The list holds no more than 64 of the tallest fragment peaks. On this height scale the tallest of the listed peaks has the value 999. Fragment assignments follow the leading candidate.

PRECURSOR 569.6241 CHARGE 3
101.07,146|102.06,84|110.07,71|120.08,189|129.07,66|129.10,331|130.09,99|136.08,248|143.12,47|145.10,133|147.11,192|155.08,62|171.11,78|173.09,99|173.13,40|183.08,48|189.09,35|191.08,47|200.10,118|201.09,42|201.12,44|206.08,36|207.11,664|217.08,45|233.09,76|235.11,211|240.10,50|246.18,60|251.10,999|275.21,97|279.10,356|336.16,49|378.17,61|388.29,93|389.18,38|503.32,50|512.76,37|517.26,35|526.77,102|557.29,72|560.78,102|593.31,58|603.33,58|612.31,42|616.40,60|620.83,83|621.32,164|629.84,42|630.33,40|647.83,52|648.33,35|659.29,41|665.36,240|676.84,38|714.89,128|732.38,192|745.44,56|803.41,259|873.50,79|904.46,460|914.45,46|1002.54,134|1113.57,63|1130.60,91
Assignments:
y1: 147.11
y2: 275.21
y3: 388.29
y4: 503.32
y5: 616.40
y6: 745.44
y7: 873.50
y8: 1002.54
y9: 1130.60
y10 2+: 629.84
y11 2+: 665.36
y12 2+: 714.89
b2: 279.10
b3: 378.17
y1-H2O: 129.10
y1-NH3: 130.09
y9-NH3: 1113.57
y9-NH3 2+: 557.29
y10-H2O 2+: 620.83
y10-NH3 2+: 621.32
a2: 251.10
VA-CO internal: 143.12
VA internal: 171.11
AQ internal: 200.10
immonium Q: 101.07
immonium E: 102.06
immonium Y: 136.08
Leading candidate: DYVAQQEQELDIKK
How sure: 99%
Modified residues: none; Chemical formula: C74H119N19O27; Calculated mass: 1705.8523 Da; Termini: one end was not made by the enzyme

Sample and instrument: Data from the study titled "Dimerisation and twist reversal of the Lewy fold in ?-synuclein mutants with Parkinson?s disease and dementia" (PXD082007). The sample derives from Homo sapiens. Experimental condition: material: brain; extract: sarkosyl-insoluble fraction; method: label-free LC-MS/MS, Q Exactive Plus. Enzyme used for proteolysis: trypsin. Fragmentation mode: HCD.